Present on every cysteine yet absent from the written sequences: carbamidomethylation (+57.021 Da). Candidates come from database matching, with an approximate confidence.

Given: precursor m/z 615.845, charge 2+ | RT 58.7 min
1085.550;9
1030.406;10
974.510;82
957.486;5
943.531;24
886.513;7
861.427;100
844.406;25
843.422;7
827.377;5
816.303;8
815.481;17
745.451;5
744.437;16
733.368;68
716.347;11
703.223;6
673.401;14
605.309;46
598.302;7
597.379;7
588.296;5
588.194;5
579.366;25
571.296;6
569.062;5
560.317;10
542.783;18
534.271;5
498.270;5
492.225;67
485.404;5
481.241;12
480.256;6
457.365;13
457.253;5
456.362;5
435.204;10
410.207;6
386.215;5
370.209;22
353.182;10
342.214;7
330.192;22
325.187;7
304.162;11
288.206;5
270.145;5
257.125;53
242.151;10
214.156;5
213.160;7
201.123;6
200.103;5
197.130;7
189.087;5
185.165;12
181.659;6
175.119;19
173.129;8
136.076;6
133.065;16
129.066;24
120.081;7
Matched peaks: 175.119 -> y1+ | 560.317 -> y5+ | 673.401 -> y6+ | 744.437 -> y7+ | 815.481 -> y8+ | 886.513 -> y9+ | 943.531 -> y10+ | 189.087 -> b2+ | 270.145 -> b3-H2O+
Rank 1: TSVGAAAISVAQR
Certainty: 90%
Modifications: none
Explained intensity: 12%
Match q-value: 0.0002
Observed mass: 1229.675 Da
Order not shown by the fragments: T1-S2, S9-Q12
Likely co-fragmented peptide: GAQLQQLGMER (2+, m/z 615.82): 129.066 -> b2+ | 257.125 -> b3+ | 304.162 -> y2+ | 370.209 -> b4+ | 435.204 -> y3+ | 492.225 -> y4+ | 498.270 -> b5+ | 605.309 -> y5+ | 733.368 -> y6+ | 861.427 -> y7+ | 974.510 -> y8+

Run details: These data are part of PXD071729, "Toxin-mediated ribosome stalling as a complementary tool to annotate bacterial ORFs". organism=Mycobacterium tuberculosis H37Rv. The digest was prepared with trypsin. Mass spectrometer: Orbitrap Eclipse.